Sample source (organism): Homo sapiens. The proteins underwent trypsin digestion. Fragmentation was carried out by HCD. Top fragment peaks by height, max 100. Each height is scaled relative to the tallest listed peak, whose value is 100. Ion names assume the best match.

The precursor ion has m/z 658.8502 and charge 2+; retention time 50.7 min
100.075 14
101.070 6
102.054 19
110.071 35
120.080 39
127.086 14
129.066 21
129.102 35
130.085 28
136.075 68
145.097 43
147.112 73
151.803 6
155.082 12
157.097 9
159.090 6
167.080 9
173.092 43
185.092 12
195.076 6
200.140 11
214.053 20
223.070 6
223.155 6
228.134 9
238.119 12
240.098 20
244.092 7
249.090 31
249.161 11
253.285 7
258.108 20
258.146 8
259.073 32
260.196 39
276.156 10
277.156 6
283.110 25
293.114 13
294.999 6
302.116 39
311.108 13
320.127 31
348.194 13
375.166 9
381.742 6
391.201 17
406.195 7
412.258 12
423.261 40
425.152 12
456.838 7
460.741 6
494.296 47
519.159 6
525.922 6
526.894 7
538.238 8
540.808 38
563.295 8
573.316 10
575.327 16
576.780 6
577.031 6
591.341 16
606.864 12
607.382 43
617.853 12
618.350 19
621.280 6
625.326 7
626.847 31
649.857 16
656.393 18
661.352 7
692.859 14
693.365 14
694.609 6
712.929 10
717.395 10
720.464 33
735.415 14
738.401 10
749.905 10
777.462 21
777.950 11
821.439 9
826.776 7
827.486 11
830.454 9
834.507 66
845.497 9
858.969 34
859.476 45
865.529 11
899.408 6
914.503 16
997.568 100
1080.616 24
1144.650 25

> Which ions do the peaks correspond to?
147.112: y1, 260.196: y2, 423.261: y3, 494.296: y4, 607.382: y5, 720.464: y6, 834.507: y7, 997.568: y8, 173.092: b2, 320.127: b3, 129.102: y1-18, 130.085: y1-17, 155.082: b2-18, 302.116: b3-18, 145.097: a2, 626.847: precursor-64(2+), 136.075: imm Y

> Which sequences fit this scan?
ATM[Oxidation]YNLLAYIK (very strong)

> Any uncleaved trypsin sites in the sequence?
Zero.

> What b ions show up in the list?
b2 and b3.

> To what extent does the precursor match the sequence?
The calculated m/z is 658.8496, so the error is +0.9 ppm.

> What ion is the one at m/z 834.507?
The signal at m/z 834.507 corresponds to y7, namely the last 7 residues (NLLAYIK), charge 1+.